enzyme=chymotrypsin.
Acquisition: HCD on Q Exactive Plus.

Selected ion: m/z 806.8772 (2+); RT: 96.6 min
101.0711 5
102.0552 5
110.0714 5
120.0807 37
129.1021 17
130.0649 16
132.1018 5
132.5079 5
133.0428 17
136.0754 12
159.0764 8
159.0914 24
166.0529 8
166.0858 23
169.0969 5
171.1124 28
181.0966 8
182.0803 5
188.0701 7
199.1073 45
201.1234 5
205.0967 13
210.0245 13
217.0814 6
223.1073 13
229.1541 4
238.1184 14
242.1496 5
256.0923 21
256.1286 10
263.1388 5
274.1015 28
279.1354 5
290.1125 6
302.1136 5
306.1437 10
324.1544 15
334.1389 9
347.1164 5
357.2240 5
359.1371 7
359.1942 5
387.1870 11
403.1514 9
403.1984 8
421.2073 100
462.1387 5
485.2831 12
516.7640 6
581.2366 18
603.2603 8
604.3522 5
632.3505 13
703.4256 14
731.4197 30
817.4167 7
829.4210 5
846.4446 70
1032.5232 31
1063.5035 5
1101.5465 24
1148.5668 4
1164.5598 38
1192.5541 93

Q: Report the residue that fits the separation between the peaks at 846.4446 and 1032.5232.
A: The residue matching the gap of 186.0786 is tryptophan (W), residue mass 186.0793.

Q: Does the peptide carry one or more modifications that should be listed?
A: Yes, record carbamidomethylation on C9.

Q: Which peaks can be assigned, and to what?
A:
mz,ion
101.07,Q immonium
120.08,F immonium
133.04,C(cam) immonium
159.08,int. TG
159.09,W immonium
166.09,y1
171.11,int. PT-CO
181.10,int. PT-H2O
199.11,int. PT
201.12,int. SI
205.10,y2-H2O
223.11,y2
238.12,int. PTG-H2O
242.15,int. IQ
256.13,int. PTG
302.11,int. DW
306.14,y3-H2O
324.15,y3
347.12,int. WC(+57.02)
357.22,b3
359.14,int. C(+57.02)PT
403.20,y4-H2O
421.21,y4
485.28,b4
516.76,b8(2+)
581.24,y5
604.35,a5
632.35,b5
703.43,a6
731.42,b6
829.42,b7-NH3
846.44,b7
1032.52,b8
1164.56,a9
1192.55,b9

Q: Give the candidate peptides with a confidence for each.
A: RSIQFVDWC(+57.02)PTGF, very likely, 90%